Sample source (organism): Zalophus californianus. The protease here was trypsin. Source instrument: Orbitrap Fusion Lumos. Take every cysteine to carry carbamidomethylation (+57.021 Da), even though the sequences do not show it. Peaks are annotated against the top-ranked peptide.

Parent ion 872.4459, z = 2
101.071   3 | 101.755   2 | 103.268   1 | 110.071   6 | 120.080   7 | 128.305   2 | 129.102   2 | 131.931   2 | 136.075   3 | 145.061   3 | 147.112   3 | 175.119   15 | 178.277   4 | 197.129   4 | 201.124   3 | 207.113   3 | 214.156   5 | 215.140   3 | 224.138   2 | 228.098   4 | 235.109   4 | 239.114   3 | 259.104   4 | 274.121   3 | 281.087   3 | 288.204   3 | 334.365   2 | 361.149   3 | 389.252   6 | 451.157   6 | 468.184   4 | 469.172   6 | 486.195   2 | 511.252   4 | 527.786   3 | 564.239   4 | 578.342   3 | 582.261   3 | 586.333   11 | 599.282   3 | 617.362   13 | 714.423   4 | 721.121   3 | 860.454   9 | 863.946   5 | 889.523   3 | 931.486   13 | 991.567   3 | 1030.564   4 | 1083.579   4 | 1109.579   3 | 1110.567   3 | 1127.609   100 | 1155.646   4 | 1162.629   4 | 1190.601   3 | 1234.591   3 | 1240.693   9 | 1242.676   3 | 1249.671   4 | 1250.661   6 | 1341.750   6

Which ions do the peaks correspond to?
175.119 (y1) | 288.204 (y2) | 389.252 (y3) | 617.362 (y5) | 860.454 (y8) | 931.486 (y9) | 1030.564 (y10) | 1127.609 (y11) | 1240.693 (y12) | 1341.750 (y13) | 259.104 (b3) | 486.195 (b6-H2O) | 599.282 (b7-H2O) | 145.061 (internal-GS) | 197.129 (internal-PV) | 215.140 (internal-TL) | 511.252 (internal-PVAGAD)

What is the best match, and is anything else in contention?
  NGSGSTLPVAGADVETLR | near certain, 99%

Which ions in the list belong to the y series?
y1, y2, y3, y5, y8, y9, y10, y11, y12 and y13.